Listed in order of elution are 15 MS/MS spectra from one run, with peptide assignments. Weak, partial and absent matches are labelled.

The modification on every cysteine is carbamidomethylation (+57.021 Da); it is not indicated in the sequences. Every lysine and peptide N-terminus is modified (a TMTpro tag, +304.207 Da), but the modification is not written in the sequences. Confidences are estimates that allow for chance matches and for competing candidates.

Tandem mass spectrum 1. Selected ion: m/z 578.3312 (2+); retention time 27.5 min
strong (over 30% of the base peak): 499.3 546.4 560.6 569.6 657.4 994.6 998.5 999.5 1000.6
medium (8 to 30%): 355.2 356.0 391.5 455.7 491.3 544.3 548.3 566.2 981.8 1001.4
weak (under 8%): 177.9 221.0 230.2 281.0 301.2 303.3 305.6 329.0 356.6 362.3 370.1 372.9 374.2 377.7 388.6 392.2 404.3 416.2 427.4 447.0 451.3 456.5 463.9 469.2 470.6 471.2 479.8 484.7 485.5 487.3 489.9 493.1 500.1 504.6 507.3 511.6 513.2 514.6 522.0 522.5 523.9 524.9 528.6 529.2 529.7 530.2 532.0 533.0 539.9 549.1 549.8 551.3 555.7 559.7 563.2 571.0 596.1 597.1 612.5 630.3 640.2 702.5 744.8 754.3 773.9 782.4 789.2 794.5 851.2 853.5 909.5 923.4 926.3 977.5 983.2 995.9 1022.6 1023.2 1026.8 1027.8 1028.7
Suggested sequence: GHP[Oxidation]GLAGAR, 75% or none of these, 25%
Peaks accounted for: 362.3 -> b1 | 374.2 -> y4 | 455.7 -> b7++ | 471.2 -> a2 | 487.3 -> y5 | 491.3 -> b8++ | 499.3 -> b2 | 500.1 -> b2 M+1 | 544.3 -> y6 | 569.6 -> precursor-H2O++ | 657.4 -> y7 | 782.4 -> b5 | 794.5 -> y8 | 853.5 -> b6

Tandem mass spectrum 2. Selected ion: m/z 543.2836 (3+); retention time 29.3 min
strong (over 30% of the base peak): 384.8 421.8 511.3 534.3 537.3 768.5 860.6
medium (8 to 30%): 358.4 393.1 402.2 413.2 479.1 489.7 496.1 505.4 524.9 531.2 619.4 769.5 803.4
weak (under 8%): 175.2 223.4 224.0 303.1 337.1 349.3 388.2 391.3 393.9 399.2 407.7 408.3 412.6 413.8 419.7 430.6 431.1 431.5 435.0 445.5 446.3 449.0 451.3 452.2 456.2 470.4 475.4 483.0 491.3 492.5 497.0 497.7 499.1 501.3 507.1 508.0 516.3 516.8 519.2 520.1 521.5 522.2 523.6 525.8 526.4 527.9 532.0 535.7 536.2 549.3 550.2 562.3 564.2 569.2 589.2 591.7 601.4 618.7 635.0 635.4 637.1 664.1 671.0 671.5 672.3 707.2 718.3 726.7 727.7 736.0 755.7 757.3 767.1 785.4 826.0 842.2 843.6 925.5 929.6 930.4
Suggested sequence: GEAGPSGPP[Oxidation]GPTGAR, 70% or none of these, 30%
Peaks accounted for: 175.2 -> y1 | 303.1 -> y3 | 384.8 -> y8++ | 402.2 -> b6++ | 413.2 -> y9++ | 421.8 -> b7-H2O++ | 479.1 -> b8++ | 491.3 -> b2 | 501.3 -> y5 | 505.4 -> y11++ | 524.9 -> y12-H2O++ | 537.3 -> precursor-H2O+++ | 562.3 -> b3 | 601.4 -> b4-H2O | 619.4 -> b4 | 768.5 -> y8 | 769.5 -> y8 M+1 | 803.4 -> b6 | 860.6 -> b7

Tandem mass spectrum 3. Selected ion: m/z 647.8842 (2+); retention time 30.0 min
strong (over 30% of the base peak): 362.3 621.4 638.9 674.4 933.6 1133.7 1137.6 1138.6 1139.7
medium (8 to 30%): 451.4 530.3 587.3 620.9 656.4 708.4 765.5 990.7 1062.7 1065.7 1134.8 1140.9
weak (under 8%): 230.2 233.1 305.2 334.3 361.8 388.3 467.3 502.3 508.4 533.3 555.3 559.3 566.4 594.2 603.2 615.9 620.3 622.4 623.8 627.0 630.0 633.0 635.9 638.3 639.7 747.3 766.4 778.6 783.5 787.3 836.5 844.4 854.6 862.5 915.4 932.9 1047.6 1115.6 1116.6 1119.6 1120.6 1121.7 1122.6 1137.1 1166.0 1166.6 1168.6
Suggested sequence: GPAGSP[Oxidation]GK, 90%
Peaks accounted for: 334.3 -> a1 | 362.3 -> b1 | 451.4 -> y1 | 467.3 -> y7++ | 502.3 -> a3 | 508.4 -> y2 | 530.3 -> b3 | 587.3 -> b4 | 621.4 -> y3 | 622.4 -> y3 M+1 | 638.9 -> precursor-H2O++ | 656.4 -> b5-H2O | 674.4 -> b5 | 708.4 -> y4 | 765.5 -> y5 | 766.4 -> y5 M+1 | 836.5 -> y6 | 844.4 -> b7 | 933.6 -> y7

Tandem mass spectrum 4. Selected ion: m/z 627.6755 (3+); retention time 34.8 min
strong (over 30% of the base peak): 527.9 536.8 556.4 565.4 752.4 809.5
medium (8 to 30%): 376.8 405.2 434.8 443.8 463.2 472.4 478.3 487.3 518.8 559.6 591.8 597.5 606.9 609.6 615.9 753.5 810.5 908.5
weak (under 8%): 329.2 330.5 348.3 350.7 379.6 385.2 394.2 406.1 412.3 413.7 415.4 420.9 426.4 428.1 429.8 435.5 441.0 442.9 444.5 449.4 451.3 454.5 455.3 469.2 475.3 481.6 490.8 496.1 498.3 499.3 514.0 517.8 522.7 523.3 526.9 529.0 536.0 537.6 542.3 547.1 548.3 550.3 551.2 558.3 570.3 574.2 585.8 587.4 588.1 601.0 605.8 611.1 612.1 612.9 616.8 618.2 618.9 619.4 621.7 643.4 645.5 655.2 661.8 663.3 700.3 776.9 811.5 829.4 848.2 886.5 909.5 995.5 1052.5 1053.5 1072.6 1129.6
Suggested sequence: not identified

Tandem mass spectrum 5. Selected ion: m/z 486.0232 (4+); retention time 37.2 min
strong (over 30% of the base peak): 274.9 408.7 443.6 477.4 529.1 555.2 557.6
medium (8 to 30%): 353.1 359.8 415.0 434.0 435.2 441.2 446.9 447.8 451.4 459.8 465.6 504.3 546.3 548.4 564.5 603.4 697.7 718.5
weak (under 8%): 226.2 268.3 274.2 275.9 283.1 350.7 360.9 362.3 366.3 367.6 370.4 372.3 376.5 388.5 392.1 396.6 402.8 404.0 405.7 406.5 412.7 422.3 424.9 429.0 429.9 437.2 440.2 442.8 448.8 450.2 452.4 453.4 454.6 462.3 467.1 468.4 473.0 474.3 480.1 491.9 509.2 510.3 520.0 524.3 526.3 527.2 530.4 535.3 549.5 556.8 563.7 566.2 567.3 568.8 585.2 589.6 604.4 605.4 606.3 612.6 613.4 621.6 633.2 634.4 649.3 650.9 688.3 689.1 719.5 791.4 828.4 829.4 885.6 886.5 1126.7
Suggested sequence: GPSGPQGPSGPP[Oxidation]GPK, 75% or none of these, 25%
Peaks accounted for: 226.2 -> y1++ | 274.9 -> y2++ | 359.8 -> y4++ | 362.3 -> b1 | 415.0 -> b6++ | 441.2 -> b2-H2O | 443.6 -> b7++ | 451.4 -> y1 | 452.4 -> y1 M+1 | 529.1 -> y8++ | 530.4 -> y2-H2O | 546.3 -> b3 | 548.4 -> y2 | 549.5 -> y2 M+1 | 555.2 -> b10-H2O++ | 557.6 -> y9++ | 603.4 -> b4 | 604.4 -> b4 M+1 | 605.4 -> y3 | 606.3 -> y3 M+1 | 697.7 -> b13++ | 718.5 -> y4 | 719.5 -> y4 M+1 | 828.4 -> b6 | 829.4 -> b6 M+1 | 885.6 -> b7 | 886.5 -> b7 M+1

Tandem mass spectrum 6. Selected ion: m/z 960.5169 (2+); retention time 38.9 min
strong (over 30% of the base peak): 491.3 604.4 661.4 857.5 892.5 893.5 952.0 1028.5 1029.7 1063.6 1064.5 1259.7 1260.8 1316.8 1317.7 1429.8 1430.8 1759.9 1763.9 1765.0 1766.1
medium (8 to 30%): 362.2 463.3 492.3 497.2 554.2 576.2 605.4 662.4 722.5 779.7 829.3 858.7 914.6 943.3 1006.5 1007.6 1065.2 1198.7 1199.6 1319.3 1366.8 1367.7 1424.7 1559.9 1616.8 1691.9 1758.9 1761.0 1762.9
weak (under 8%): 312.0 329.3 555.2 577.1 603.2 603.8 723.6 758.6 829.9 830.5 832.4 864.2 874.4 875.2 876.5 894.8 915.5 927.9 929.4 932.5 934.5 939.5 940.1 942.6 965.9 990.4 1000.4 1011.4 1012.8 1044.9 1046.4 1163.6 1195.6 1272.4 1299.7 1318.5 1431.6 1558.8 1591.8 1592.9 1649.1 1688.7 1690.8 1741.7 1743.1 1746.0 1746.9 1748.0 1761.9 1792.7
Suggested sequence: GELGPVGNP[Oxidation]GPAGPAGPR, 75% or none of these, 25%
Peaks accounted for: 329.3 -> y3 | 362.2 -> b1 | 463.3 -> a2 | 491.3 -> b2 | 492.3 -> b2 M+1 | 497.2 -> y5 | 554.2 -> y6 | 555.2 -> y6 M+1 | 604.4 -> b3 | 605.4 -> b3 M+1 | 661.4 -> b4 | 662.4 -> b4 M+1 | 722.5 -> y8 | 723.6 -> y8 M+1 | 758.6 -> b5 | 857.5 -> b6 | 858.7 -> b6 M+1 | 892.5 -> y10 | 914.6 -> b7 | 915.5 -> b7 M+1 | 1006.5 -> y11 | 1028.5 -> b8 | 1063.6 -> y12 | 1198.7 -> b10 | 1259.7 -> y14 | 1299.7 -> y15-NH3 | 1316.8 -> y15 | 1366.8 -> b12 | 1429.8 -> y16 | 1558.8 -> y17 | 1591.8 -> b15 | 1746.0 -> b17 | 1746.9 -> b17 M+1

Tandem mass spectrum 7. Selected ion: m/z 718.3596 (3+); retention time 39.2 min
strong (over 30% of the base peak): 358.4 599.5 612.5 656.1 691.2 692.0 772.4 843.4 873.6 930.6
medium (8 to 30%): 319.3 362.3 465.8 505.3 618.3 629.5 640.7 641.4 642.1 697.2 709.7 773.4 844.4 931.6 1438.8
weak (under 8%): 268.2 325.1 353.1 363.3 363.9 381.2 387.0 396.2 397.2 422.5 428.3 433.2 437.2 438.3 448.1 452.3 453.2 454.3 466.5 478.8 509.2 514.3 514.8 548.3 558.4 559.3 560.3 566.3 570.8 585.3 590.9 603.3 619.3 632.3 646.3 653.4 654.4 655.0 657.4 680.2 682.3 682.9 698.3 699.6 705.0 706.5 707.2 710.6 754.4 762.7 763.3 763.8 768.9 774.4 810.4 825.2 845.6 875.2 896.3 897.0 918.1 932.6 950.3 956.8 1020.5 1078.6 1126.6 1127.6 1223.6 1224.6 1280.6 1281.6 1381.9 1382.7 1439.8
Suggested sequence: GPP[Oxidation]GP[Oxidation]MGPP[Oxidation]GLAGPP[Oxidation]GESGR, 40% or GPP[Oxidation]GPM[Oxidation]GPP[Oxidation]GLAGPP[Oxidation]GESGR, 30% or none of these, 30%
Localization is not certain.
Peaks accounted for under the best match: 319.3 -> y3 | 358.4 -> y7++ | 362.3 -> b1 | 363.3 -> b1 M+1 | 465.8 -> b7++ | 505.3 -> y5 | 599.5 -> b10++ | 612.5 -> y13++ | 618.3 -> y6 | 619.3 -> y6 M+1 | 629.5 -> b4 | 640.7 -> y14++ | 656.1 -> b11++ | 691.2 -> b12++ | 706.5 -> y15++ | 772.4 -> y8 | 773.4 -> y8 M+1 | 843.4 -> y9 | 844.4 -> y9 M+1 | 873.6 -> b6 | 918.1 -> b17++ | 930.6 -> b7 | 931.6 -> b7 M+1 | 1126.6 -> y12 | 1223.6 -> y13 | 1224.6 -> y13 M+1 | 1280.6 -> y14 | 1438.8 -> b13 | 1439.8 -> b13 M+1

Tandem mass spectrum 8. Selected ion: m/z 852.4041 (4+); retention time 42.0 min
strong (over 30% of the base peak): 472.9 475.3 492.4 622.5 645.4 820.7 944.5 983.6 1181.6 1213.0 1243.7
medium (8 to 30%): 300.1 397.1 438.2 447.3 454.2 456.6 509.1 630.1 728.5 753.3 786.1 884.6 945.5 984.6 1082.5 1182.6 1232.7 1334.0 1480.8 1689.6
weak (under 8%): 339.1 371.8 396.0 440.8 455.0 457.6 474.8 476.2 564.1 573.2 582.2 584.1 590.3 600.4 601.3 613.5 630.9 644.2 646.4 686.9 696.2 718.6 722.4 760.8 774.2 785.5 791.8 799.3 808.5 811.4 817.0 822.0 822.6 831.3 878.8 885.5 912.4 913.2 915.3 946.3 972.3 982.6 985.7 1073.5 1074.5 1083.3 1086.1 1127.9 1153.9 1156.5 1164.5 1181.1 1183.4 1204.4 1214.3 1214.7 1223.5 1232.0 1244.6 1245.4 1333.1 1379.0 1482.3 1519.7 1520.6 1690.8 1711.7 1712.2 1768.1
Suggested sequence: GLP[Oxidation]GPP[Oxidation]GAP[Oxidation]GPQGFQGPP[Oxidation]GEP[Oxidation]GEP[Oxidation]GGSGPM[Oxidation]GPR, 65% or none of these, 35%
Peaks accounted for: 447.3 -> a2 | 472.9 -> y10++ | 475.3 -> b2 | 492.4 -> b8++ | 622.5 -> y13++ | 645.4 -> b4 | 646.4 -> b4 M+1 | 820.7 -> y17++ | 884.6 -> b16++ or a7 | 913.2 -> y19++ | 944.5 -> y10 | 945.5 -> y10 M+1 | 983.6 -> b8 | 984.6 -> b8 M+1 | 1073.5 -> y11 | 1082.5 -> b20++ | 1243.7 -> y13 | 1244.6 -> y13 M+1 | 1333.1 -> y28++ | 1768.1 -> b16

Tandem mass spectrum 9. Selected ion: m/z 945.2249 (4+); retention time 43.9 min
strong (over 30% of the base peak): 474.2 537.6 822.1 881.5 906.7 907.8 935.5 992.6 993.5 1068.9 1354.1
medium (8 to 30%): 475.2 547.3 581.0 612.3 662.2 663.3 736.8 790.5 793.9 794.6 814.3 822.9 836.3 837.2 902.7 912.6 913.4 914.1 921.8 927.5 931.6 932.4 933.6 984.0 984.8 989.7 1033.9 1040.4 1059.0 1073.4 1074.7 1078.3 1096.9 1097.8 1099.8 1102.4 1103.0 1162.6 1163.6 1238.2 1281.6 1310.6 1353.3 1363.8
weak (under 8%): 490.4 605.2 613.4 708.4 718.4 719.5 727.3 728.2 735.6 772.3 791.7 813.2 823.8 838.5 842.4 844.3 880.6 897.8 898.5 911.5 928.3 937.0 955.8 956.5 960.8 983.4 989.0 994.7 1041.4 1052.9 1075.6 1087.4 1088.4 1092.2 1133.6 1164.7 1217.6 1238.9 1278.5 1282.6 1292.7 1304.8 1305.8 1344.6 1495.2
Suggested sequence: GGAGPP[Oxidation]GPEGGKGPAGPP[Oxidation]GPP[Oxidation]GASGSP[Oxidation]GLQGMP[Oxidation]GER, 55% or none of these, 45%
Peaks accounted for: 474.2 -> y4 | 475.2 -> y4 M+1 | 490.4 -> b3 | 537.6 -> y10++ | 547.3 -> b4 | 581.0 -> y11++ | 605.2 -> y5 | 662.2 -> y6 | 663.3 -> y6 M+1 | 772.3 -> y7-H2O | 790.5 -> y7 | 793.9 -> b12++ | 814.3 -> b7 | 822.1 -> y17++ or b13++ | 906.7 -> b15++ or y19++ | 911.5 -> b8 | 935.5 -> b16++ | 984.0 -> y21++ | 1040.4 -> b9 | 1041.4 -> b9 M+1 | 1068.9 -> b19++ | 1073.4 -> y10 | 1096.9 -> y24++ or y33+++ | 1217.6 -> y12 | 1281.6 -> b24++ | 1353.3 -> b26++

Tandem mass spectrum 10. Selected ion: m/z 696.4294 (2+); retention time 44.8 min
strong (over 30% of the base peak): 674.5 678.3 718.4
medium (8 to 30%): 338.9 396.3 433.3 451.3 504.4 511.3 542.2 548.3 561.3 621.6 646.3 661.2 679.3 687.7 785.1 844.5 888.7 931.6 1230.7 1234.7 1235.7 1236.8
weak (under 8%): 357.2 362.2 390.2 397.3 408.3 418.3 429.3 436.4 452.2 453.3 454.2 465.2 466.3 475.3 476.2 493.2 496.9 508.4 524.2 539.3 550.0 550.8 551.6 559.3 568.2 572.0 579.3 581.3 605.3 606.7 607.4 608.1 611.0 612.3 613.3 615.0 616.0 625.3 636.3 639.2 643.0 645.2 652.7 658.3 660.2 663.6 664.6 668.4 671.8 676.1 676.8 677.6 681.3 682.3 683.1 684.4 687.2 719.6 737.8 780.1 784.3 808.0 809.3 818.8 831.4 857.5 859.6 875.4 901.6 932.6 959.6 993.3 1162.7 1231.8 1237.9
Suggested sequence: no peptide assigned

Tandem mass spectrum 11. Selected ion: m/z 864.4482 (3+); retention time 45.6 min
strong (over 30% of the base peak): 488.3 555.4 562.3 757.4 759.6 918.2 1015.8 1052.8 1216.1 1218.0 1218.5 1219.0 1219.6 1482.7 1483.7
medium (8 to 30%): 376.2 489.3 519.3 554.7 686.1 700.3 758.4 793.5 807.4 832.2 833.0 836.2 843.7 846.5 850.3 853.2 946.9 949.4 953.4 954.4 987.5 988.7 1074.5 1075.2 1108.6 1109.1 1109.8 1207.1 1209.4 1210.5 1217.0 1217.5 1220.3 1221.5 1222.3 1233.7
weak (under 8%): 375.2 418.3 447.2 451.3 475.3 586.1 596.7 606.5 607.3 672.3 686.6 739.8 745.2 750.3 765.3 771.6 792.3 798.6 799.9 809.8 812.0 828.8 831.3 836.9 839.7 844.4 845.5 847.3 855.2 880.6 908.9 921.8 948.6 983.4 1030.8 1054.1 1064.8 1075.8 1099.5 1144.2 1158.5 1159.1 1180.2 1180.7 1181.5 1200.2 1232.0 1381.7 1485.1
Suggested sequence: AADKDTCFSTEGPN[Deamidated]LVTR, 98%
Peaks accounted for: 375.2 -> y3 | 376.2 -> b1 | 447.2 -> b2 | 488.3 -> y4 | 489.3 -> y4 M+1 | 555.4 -> b5++ | 562.3 -> b3 | 686.1 -> b7++ | 700.3 -> y6 | 757.4 -> y7 | 758.4 -> y7 M+1 | 759.6 -> b8++ | 918.2 -> b11++ | 946.9 -> b12++ | 987.5 -> y9 | 988.7 -> y9 M+1 | 1015.8 -> y15++ | 1052.8 -> b14++ | 1074.5 -> y10 | 1108.6 -> y17++ | 1158.5 -> b16++ | 1209.4 -> b17++ | 1381.7 -> y12 | 1482.7 -> y13 | 1483.7 -> y13 M+1

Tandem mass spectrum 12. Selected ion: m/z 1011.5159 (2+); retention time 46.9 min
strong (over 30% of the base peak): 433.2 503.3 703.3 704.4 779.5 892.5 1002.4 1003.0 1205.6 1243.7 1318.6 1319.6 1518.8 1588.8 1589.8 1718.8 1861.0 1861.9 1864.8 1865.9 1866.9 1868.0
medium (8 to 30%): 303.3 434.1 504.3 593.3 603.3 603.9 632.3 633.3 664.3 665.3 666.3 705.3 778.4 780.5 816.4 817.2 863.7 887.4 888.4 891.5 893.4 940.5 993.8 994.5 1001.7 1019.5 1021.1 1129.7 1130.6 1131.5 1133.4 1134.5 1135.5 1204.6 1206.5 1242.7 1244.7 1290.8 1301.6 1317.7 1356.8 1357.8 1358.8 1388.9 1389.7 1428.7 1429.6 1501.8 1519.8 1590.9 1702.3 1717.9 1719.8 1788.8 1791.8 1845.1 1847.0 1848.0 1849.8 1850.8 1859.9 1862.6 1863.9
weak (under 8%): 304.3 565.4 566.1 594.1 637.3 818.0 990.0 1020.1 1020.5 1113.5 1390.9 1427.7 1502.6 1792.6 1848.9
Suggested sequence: QCANLQN[Deamidated]AIAEAEQR as its M+1 isotope, 75% or QCANLQ[Deamidated]NAIAEAEQR as its M+1 isotope, 5% or none of these, 20%
Peaks accounted for under the best match: 303.3 -> y2 | 433.2 -> b1 | 434.1 -> b1 M+1 | 503.3 -> y4 | 565.4 -> a2 | 593.3 -> b2 | 594.1 -> b2 M+1 | 632.3 -> y5 | 664.3 -> b3 | 703.3 -> y6 | 778.4 -> b4 | 816.4 -> y7 | 817.2 -> y7 M+1 | 887.4 -> y8 | 891.5 -> b5 | 1019.5 -> b6 | 1113.5 -> y10-NH3 | 1134.5 -> b7 | 1135.5 -> b7 M+1 | 1205.6 -> b8 | 1206.5 -> b8 M+1 | 1243.7 -> y11 | 1244.7 -> y11 M+1 | 1301.6 -> b9-NH3 | 1318.6 -> b9 | 1319.6 -> b9 M+1 | 1357.8 -> y12 | 1358.8 -> y12 M+1 | 1389.7 -> b10 | 1428.7 -> y13 | 1501.8 -> b11-NH3 | 1502.6 -> b11-NH3 M+1 | 1518.8 -> b11 | 1519.8 -> b11 M+1 | 1588.8 -> y14 | 1718.8 -> b13 | 1719.8 -> b13 M+1 | 1847.0 -> b14 | 1848.0 -> b14 M+1

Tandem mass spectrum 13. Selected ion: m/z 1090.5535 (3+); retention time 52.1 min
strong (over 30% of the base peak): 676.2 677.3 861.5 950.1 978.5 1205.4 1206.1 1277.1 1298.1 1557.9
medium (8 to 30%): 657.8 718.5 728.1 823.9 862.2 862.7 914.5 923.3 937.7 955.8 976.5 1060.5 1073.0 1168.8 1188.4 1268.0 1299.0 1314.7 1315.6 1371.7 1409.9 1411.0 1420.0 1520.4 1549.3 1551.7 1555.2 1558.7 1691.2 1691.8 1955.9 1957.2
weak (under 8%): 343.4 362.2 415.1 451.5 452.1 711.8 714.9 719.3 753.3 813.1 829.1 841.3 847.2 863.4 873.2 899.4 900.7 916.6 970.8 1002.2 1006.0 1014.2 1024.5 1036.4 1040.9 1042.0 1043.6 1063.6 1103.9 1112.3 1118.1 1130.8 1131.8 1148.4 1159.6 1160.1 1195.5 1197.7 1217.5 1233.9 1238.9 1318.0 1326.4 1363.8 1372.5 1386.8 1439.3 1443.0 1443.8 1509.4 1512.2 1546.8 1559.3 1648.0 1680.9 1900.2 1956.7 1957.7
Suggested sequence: GAP[Oxidation]GDRGEAGPP[Oxidation]GPAGFAGPP[Oxidation]GADGQPGAK, 65% or none of these, 35%
Peaks accounted for: 362.2 -> b1 | 415.1 -> b2-H2O | 657.8 -> y11++ | 676.2 -> y4 | 677.3 -> y4 M+1 | 718.5 -> b5 | 719.3 -> b5 M+1 | 823.9 -> y15++ | 861.5 -> y6 | 914.5 -> b17++ or b7-NH3 | 950.1 -> b18++ | 976.5 -> y7 | 978.5 -> b19++ | 1060.5 -> b8 | 1112.3 -> b22++ | 1188.4 -> b10 | 1205.4 -> b24++ | 1217.5 -> y10 | 1277.1 -> y25++ | 1298.1 -> b26++ | 1314.7 -> y11 | 1315.6 -> y11 M+1 | 1371.7 -> y12 | 1680.9 -> b16 | 1955.9 -> b19

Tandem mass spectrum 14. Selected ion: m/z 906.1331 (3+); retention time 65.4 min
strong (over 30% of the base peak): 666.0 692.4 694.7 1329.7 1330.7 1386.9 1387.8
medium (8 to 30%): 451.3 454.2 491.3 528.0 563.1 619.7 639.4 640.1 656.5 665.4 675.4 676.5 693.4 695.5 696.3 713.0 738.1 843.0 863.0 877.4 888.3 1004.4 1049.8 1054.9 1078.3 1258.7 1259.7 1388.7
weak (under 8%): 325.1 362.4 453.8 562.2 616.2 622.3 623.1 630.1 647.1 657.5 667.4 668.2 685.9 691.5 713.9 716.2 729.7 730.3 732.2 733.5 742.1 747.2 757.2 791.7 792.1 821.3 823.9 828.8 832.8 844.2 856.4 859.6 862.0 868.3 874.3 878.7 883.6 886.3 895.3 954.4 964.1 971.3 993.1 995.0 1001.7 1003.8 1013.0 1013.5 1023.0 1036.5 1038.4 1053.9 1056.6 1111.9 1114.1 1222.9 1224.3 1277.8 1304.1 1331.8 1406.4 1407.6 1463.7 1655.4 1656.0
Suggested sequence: GEAGPP[Oxidation]GPAGFAGPP[Oxidation]GADGQP[Oxidation]GAK, 60% or GEAGP[Oxidation]PGPAGFAGPP[Oxidation]GADGQP[Oxidation]GAK, 15% or none of these, 25%
Localization is not certain.
Peaks accounted for under the best match: 362.4 -> b1 | 451.3 -> y1 | 491.3 -> b2 | 528.0 -> b9++ | 656.5 -> b12-H2O++ | 665.4 -> b12++ | 675.4 -> y4-NH3 | 692.4 -> y4 | 693.4 -> y4 M+1 | 694.7 -> y12++ | 863.0 -> b17++ | 877.4 -> y6 | 1013.0 -> b20++ | 1049.8 -> y20++ | 1078.3 -> y21++ | 1258.7 -> b11 | 1259.7 -> b11 M+1 | 1329.7 -> b12 | 1386.9 -> b13 | 1387.8 -> y12 | 1388.7 -> y12 M+1

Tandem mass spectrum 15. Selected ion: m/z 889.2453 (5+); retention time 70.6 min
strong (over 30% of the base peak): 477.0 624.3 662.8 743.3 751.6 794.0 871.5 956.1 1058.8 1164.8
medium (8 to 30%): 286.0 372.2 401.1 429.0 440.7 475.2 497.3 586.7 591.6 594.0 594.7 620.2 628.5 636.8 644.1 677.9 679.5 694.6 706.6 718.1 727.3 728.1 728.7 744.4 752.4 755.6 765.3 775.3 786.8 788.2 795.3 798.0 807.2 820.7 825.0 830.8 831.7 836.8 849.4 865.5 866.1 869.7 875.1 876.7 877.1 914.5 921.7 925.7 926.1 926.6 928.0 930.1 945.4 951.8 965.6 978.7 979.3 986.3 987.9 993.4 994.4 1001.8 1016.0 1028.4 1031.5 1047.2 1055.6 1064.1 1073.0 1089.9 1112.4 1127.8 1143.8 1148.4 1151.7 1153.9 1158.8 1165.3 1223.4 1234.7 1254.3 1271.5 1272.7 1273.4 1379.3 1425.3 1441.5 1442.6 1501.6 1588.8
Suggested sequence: SEYTVVLDDDLIRPQSLALDPLNGLM[Oxidation]YWSETGEEPR, 30% or none of these, 70%
Peaks accounted for: 401.1 -> y3 | 965.6 -> b6-H2O | 1153.9 -> y20++ or y30+++ | 1501.6 -> y26++

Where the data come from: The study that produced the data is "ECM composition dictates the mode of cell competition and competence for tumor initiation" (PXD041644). This sample is of Mus musculus origin. Quantitative proteomics of mouse ear and back skin dermis, with and without oncogenic SmoM2 expression, to test whether dermis composition differs between skin regions and affects basal cell carcinoma initiation. The 12 samples were TMT-labelled, pooled and fractionated. Sample conditions: material: dermis. The digest was prepared with trypsin. MS instrument: Orbitrap Fusion Lumos | fragmentation: CID. Fragment masses are of low resolution, good to about 0.5 m/z.